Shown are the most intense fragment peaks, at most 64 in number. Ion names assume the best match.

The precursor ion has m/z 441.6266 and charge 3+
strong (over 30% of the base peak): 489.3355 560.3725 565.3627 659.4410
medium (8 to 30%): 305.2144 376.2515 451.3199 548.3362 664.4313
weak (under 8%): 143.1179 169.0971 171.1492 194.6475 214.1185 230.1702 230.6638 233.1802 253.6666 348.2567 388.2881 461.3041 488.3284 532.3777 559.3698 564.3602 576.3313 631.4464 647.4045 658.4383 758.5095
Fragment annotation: 451.32 [y1], 565.36 [y2], 664.43 [y3], 376.25 [b1], 489.34 [b2], 560.37 [b3], 659.44 [b4], 758.51 [b5], 548.34 [y2-NH3], 647.40 [y3-NH3], 348.26 [a1], 532.38 [a3], 631.45 [a4], 214.12 [internal VN], 305.21 [intact tag]
Proposed peptides:
1) [TMTpro]-AIAVVNK[TMTpro] - confident, 99%
Theoretical neutral mass: 1321.8579 Da
Error: +0.1 ppm
Share of listed intensity explained: 89%
Bonds covered: 6 of 6
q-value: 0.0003

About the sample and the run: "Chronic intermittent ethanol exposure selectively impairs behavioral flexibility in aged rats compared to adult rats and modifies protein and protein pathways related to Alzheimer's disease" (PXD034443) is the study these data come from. The sample originates from Rattus norvegicus. Young adult (8 weeks) and aged (70 weeks) rats received ethanol or water by gavage every other day ten times, then were tested for spatial memory and behavioral flexibility. Hippocampal proteomes and phosphoproteomes were compared between ethanol- and water-treated rats within each age group using TMTpro multiplexing, with one plex per age group fractionated into many runs. Conditions of this sample: material: hippocampus; time: young adult (8 weeks old at start); tmt mix: ethanol gavage and water gavage rats; fraction: 15. Protease: trypsin. Run on Q Exactive HF.